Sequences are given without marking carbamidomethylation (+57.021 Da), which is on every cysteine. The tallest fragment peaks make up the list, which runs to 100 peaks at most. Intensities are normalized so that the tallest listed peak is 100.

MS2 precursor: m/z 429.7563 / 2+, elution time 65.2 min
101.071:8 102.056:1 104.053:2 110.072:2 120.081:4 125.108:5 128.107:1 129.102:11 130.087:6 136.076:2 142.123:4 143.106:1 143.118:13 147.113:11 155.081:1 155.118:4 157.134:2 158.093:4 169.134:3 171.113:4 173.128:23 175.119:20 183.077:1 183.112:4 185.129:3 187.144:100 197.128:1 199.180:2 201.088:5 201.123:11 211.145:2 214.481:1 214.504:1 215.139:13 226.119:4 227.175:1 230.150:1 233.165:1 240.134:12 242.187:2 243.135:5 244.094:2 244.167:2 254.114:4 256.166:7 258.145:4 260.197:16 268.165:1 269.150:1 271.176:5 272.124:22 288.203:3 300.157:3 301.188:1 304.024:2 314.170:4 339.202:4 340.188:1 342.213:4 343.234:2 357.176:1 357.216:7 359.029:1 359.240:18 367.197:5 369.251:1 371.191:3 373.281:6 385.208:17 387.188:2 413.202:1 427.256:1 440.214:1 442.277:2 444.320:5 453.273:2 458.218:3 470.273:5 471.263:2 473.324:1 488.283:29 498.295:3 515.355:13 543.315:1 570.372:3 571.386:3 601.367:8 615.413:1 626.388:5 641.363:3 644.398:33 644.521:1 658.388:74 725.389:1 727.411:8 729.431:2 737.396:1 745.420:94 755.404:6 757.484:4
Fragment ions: E immonium (102.056), int GL-CO (143.118), int AL-CO (157.134), y1-NH3+ (158.093), int GL (171.113), a2+ (173.128), y1+ (175.119), int EA-H2O (183.077), b2-H2O+ (183.112), int AL (185.129), int EA (201.088), b2+ (201.123), a3+ (230.150), b3-H2O+ (240.134), int LE (243.135), b3+ (258.145), y2-NH3+ (271.176), y2+ (288.203), int GLE (300.157), y5++ (301.188), int LEA (314.170), y3-NH3+ (342.213), y3+ (359.240), int GLEA (371.191), int SGLE (387.188), int LEAL (427.256), y4-H2O+ (470.273), y4+ (488.283), y5+ (601.367), y6-NH3+ (641.363), y6+ (658.388), y7-H2O+ (727.411), y7+ (745.420)
Suggested sequence: LSGLEALR (confident)
Molecular formula: C37H67N11O12; Monoisotopic mass: 857.4971 Da; Error: +1.1 ppm; Explained intensity: 49%; Bond coverage: 7 of 7; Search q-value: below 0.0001; Protein match: Cytosine-specific methyltransferase (dcm, A0AAI8QFL3); Position in protein: 266-273; Species: Helicobacter cinaedi; Measured neutral mass: 857.498 Da; Order taken from the database: none
Probably mixed in: TLEAALIK [z=2] - y1+ (147.113), b2+ (215.139), y2+ (260.197), y3+ (373.281), y4+ (444.320), y5+ (515.355), y6+ (644.398), y7+ (757.484)

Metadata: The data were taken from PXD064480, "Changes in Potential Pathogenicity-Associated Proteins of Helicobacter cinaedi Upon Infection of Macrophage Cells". The sample comes from Helicobacter cinaedi CCUG 18818 = ATCC BAA-847. Sample conditions: strain: ATCC BAA-847. Digest: trypsin. Data were collected on Q Exactive HF.